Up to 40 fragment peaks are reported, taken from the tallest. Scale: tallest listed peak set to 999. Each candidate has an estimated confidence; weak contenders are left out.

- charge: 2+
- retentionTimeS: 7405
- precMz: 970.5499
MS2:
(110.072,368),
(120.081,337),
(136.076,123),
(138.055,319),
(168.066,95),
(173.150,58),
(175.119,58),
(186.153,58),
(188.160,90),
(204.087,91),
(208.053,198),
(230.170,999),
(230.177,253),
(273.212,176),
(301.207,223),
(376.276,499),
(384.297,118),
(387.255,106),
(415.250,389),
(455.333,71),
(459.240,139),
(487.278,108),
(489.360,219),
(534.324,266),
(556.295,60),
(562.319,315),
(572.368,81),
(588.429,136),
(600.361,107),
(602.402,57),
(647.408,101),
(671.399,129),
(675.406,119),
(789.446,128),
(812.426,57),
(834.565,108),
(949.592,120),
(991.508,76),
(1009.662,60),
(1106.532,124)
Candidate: [+229.1629]-ANFLNSN[+0.9840]DVFVLK[+229.1629] (0.98)
Elemental formula: C84[13C]8H144N18[15N]2O25; Matched intensity: 62%; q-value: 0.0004; From protein: Villin-1 (VIL1, P09327); Protein positions: 537-549; Neutral mass: 1939.085 Da; Order not shown by the fragments: S6-N7, V9-F10
Fragment assignments: 376.276 y1; 489.360 y2; 588.429 y3; 834.565 y5; 949.592 y6; 301.207 b1; 415.250 b2; 562.319 b3; 675.406 b4; 789.446 b5; 991.508 b7; 1106.532 b8; 273.212 a1; 387.255 a2; 534.324 a3; 647.408 a4; 120.081 imm. F; 230.170 whole tag

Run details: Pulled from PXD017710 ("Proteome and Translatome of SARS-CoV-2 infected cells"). Organism(s): Homo sapiens. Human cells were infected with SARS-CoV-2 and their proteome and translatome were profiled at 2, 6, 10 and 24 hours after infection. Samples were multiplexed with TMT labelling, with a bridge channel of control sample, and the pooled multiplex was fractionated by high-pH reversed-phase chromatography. Digestion enzyme: trypsin. Recorded with HCD fragmentation (instrument: Q Exactive HF).